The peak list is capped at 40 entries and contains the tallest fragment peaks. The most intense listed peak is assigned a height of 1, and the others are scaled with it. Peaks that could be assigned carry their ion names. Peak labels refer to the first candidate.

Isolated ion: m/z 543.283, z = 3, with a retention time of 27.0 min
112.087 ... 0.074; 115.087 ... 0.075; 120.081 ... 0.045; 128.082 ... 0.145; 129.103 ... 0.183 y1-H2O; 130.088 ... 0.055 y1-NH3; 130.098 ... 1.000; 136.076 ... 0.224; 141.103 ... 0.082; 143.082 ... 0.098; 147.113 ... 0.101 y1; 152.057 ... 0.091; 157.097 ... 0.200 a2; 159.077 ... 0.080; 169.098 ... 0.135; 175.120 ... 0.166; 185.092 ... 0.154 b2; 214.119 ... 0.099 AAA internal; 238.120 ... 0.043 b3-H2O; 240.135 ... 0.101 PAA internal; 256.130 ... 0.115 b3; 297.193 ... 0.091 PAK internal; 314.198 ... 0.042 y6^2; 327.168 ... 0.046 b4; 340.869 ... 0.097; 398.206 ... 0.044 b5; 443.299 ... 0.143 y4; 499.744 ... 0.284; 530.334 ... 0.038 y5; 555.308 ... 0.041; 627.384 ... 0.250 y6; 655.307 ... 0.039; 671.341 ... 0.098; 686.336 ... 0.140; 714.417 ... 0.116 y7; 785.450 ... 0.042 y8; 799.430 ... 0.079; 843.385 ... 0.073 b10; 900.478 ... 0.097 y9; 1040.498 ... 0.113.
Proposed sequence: SPAAAATSADASPSPAKK, probability 0.99
Chemical formula: C68H114N20O26
Matched intensity: 40%
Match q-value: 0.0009
Observed mass: 1626.827 Da
Termini: one end was not made by the enzyme
Residues whose order the peaks leave open: S1-P2, A6-A9, P15-K17

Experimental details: The sample is from Drosophila melanogaster. Protease for the digest: trypsin. Fragmentation: HCD; instrument: Q Exactive.